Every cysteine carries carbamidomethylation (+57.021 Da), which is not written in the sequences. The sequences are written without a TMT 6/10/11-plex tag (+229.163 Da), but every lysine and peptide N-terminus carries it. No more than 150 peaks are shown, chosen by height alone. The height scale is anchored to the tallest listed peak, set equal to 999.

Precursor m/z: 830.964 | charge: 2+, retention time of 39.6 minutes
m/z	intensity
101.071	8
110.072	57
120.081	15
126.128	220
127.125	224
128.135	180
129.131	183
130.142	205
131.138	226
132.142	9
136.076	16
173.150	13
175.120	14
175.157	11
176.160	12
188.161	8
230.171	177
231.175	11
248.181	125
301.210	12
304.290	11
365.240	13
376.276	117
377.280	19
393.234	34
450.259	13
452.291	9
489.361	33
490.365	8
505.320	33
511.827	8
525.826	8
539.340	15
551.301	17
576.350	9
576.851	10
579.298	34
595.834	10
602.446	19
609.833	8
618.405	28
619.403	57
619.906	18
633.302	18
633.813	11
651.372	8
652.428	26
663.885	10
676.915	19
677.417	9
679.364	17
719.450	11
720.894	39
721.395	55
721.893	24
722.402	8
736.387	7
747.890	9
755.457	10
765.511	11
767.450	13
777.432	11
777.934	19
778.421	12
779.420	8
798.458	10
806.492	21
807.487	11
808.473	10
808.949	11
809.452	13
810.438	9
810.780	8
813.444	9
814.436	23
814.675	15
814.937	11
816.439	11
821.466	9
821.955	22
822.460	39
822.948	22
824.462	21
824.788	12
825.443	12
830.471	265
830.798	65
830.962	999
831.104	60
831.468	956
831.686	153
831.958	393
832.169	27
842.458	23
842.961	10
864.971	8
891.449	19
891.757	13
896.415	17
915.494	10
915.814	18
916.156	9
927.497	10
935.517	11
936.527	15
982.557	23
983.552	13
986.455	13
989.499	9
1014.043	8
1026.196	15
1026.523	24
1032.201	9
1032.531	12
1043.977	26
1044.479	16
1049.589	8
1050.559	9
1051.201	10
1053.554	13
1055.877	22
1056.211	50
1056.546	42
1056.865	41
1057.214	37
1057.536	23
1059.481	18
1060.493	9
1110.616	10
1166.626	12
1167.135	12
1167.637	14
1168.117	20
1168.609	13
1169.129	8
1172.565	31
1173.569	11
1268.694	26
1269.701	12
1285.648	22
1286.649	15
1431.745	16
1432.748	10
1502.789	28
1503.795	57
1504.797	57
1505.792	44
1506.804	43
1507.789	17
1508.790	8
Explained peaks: y1 +K 376.276; y2 +L 489.361; y3 +L 602.446; y4 +Y 765.511; y6 +GC 982.557; y7 +Q 1110.616; y9 +GT 1268.694; b1 +Y 393.234; b2 +G 450.259; b3 +T 551.301; b4 +Q 679.364; b5 +G 736.387; b6 +C 896.415; b7 +Y 1059.481; b8 +L 1172.565; b9 +L 1285.648; a1 365.240; a4 651.372; prec-H2O++ 821.955; prec-NH3++ 822.460; prec++ 830.962; imm(Q) 101.071; imm(Y) 136.076; whole tag 230.171; reporter 126.128; reporter 127.125; reporter 128.135; reporter 129.131; reporter 130.142; reporter 131.138; reporter iso1 132.142; whole tag iso1 231.175; y1 iso1 377.280; y2 iso1 490.365; prec++ iso1 831.468; y6 iso1 983.552; b7 iso1 1060.493; b8 iso1 1173.569; y9 iso1 1269.701; b9 iso1 1286.649
Putative peptide: YGTQGCYLLK - near certain
PTMs: only the fixed ones; Elemental formula: C70[13C]8H123N15[15N]2O20S; Bonds covered: 9 of 9; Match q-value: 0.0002; Observed mass: 1659.913 Da; Residues the ladder does not order: none

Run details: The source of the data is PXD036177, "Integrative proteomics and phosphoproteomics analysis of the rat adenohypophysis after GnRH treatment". Taxon: Rattus norvegicus. The sample: material: adenohypophysis; multiplexed conditions: negative control and GnRH (gonadorelin) treated. For digestion, trypsin was used. Acquired on Q Exactive HF with HCD.